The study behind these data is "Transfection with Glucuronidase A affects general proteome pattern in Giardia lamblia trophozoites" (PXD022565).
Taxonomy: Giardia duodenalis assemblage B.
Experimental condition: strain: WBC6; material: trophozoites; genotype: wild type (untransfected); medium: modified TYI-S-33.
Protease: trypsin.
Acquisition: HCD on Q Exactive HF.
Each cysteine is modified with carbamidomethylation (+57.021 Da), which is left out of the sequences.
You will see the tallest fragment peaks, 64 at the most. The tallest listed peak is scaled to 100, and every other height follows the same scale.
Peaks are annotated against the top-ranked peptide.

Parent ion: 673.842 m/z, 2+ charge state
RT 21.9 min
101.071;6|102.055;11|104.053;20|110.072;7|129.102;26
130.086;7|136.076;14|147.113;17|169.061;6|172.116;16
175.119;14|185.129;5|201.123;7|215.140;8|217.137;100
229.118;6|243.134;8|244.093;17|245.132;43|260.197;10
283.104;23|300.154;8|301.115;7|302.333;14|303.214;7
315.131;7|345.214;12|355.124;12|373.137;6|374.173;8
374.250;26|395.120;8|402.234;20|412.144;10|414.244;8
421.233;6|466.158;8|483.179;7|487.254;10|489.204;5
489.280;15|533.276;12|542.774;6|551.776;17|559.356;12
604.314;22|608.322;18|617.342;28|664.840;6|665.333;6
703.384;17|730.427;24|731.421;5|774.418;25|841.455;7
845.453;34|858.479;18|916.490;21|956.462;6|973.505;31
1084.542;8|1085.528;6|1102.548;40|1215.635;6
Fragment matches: 147.11 y_1, 303.21 y_2, 374.25 y_3, 489.28 y_4, 617.34 y_5, 730.43 y_6, 858.48 y_7, 973.51 y_8, 487.25 y_8++, 1102.55 y_9, 551.78 y_9++, 1215.64 y_10, 608.32 y_10++, 245.13 b_2, 374.17 b_3, 489.20 b_4, 129.10 y_1-H2O, 130.09 y_1-NH3, 841.46 y_7-NH3, 421.23 y_7-NH3++, 956.46 y_8-NH3, 1084.54 y_9-H2O, 1085.53 y_9-NH3, 542.77 y_9-H2O++, 217.14 a_2, 664.84 precursor-H2O++, 665.33 precursor-NH3++, 215.14 internal-LE-CO, 243.13 internal-LE, 244.09 internal-DQ, 315.13 internal-QDA, 355.12 internal-EDQ-H2O, 373.14 internal-EDQ, 101.07 immonium Q, 102.06 immonium E, 104.05 immonium M
Proposed sequence: MLEDQLQDARK 0.99
PTMs: none
Formula: C55H95N17O20S
Intensity explained: 62%
Bonds covered: 10 of 10
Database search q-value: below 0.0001
Residues whose order the peaks leave open: none
Looks chimeric with: EGNEAAAVAMGPTK (2+, m/z 673.32): 301.12 b_3, 345.21 y_3, 402.23 y_4, 533.28 y_5, 604.31 y_6, 703.38 y_7, 774.42 y_8, 845.45 y_9, 916.49 y_10